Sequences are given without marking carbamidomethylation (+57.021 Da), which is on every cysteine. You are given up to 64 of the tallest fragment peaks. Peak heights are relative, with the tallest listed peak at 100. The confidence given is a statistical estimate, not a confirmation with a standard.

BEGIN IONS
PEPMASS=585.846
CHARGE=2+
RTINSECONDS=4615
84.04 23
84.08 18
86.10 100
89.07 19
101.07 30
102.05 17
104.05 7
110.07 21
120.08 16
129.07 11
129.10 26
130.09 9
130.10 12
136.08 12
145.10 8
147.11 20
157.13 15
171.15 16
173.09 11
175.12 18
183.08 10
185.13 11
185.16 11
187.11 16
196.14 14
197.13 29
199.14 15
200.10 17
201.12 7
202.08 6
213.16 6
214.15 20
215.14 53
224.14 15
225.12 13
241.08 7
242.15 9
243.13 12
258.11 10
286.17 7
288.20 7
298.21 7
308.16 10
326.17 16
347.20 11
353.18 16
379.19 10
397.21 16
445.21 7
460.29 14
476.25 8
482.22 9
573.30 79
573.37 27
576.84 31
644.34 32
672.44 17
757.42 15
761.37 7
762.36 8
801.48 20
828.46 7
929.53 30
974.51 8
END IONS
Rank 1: QLQEVLLTAR - confident, 99%
Modifications: none; Chemical formula: C51H91N15O16; Explained intensity: 38%; Cleavages seen: 7 of 9; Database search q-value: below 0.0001; Protein match: Maestro heat-like repeat family member 1 (mroh1, A0A671WT89); Position in protein: 668-677; Species: Sparus aurata; Observed mass: 1169.677 Da; Order not shown by the fragments: Q1-L2, T8-A9
Peak identities: immonium E-H2O at 84.04, immonium L/I at 86.10, a1 at 101.07, immonium E at 102.05, y1 at 175.12, a2 at 214.15, b2-H2O at 224.14, b2-NH3 at 225.12, b2 at 242.15, int LTA at 286.17, y3 at 347.20, b3-NH3 at 353.18, y4 at 460.29, b4-NH3 at 482.22, y5 at 573.37, prec-H2O^2 at 576.84, y6 at 672.44, y7 at 801.48, y8 at 929.53
Probably mixed in: EITALAPPTMK, charge 2, m/z 586.32; its peaks: y1 at 147.11, b2 at 243.13, y4 at 476.25, y5 at 573.30, y6 at 644.34, y7 at 757.42, y8 at 828.46

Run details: organism=Sparus aurata. Recorded for this sample: material: skin mucus; treatment: hypoxia. Protease used: trypsin. What were the spectra measured on? Q Exactive.